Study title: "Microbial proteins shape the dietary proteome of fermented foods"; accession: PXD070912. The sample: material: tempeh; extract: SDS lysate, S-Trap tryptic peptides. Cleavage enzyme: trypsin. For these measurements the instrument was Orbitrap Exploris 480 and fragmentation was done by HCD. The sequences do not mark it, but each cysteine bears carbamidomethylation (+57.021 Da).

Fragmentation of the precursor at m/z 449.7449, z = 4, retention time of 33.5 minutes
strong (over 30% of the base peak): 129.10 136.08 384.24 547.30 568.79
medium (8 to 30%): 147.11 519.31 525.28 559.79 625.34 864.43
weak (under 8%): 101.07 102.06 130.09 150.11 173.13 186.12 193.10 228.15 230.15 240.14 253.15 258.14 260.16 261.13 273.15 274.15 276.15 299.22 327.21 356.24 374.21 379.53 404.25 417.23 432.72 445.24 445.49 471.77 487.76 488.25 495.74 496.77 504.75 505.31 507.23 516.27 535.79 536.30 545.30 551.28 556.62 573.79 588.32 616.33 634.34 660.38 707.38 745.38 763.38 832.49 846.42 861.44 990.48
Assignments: 147.11 y1, 276.15 y2, 404.25 y3, 253.15 y4 2+, 634.34 y5, 763.38 y6, 864.43 y7, 432.72 y7 2+, 496.77 y8 2+, 525.28 y9 2+, 568.79 y10 2+, 379.53 y10 3+, 625.34 y11 2+, 417.23 y11 3+, 228.15 b2, 327.21 b3, 384.24 b4, 547.30 b5, 274.15 b5 2+, 660.38 b6, 129.10 y1-H2O, 130.09 y1-NH3, 258.14 y2-H2O, 616.33 y5-H2O, 745.38 y6-H2O, 846.42 y7-H2O, 487.76 y8-H2O 2+, 488.25 y8-NH3 2+, 516.27 y9-H2O 2+, 559.79 y10-H2O 2+, 299.22 a3, 356.24 a4, 519.31 a5, 445.24 precursor-H2O 4+, 186.12 internal GK, 230.15 internal KT, 273.15 internal SGK, 374.21 internal SGKT, 102.06 immonium E, 136.08 immonium Y, 445.49 precursor-H2O 4+ isotope
Candidate peptides:
1) RAVGYLSGKTEETKEK (prob. 0.99)
PTMs: none
Elemental formula: C77H130N22O27